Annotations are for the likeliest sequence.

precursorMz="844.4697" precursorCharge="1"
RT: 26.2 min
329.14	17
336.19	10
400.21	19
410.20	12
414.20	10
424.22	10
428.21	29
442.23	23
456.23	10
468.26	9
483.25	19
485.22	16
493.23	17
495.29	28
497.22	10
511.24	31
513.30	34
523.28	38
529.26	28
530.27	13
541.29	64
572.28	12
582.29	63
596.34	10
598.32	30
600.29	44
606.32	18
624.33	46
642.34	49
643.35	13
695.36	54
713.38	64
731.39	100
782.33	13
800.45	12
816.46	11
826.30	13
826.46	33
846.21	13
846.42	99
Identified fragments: y8 at 731.39, b6 at 541.29, b8 at 713.38, b8-H2O at 695.36, b7 at 642.34, b7-H2O at 624.33, b6-H2O at 523.28, a6 at 513.30, precursor-H2O at 826.46, int PSGSV at 428.21, int PSGSVT at 529.26, b5 at 442.23, int PSGS at 329.14, b7 isotope at 643.35, int PSGSVT isotope at 530.27, b5-H2O at 424.22
Best match: IPSGSVTAL
P(correct): 0.99
Error: -9.2 ppm; Cleavages seen: 5 of 8; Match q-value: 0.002; Protein: ATP-binding cassette sub-family B member 10, mitochondrial (ABCB10, Q9NRK6); Residues: 517-525

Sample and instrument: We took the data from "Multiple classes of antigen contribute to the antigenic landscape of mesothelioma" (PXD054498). Origin (species): Homo sapiens. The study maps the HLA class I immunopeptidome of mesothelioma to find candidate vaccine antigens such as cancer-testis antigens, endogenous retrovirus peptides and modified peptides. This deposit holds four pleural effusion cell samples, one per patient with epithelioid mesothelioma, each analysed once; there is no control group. Conditions of this sample: material: pleural effusion cells; clinical group: epithelioid malignant pleural mesothelioma; extract: HLA class I peptides (W6/32 immunoprecipitation). These are peptides measured without any protease digest. Instrument = Bruker Daltonics timsTOF series.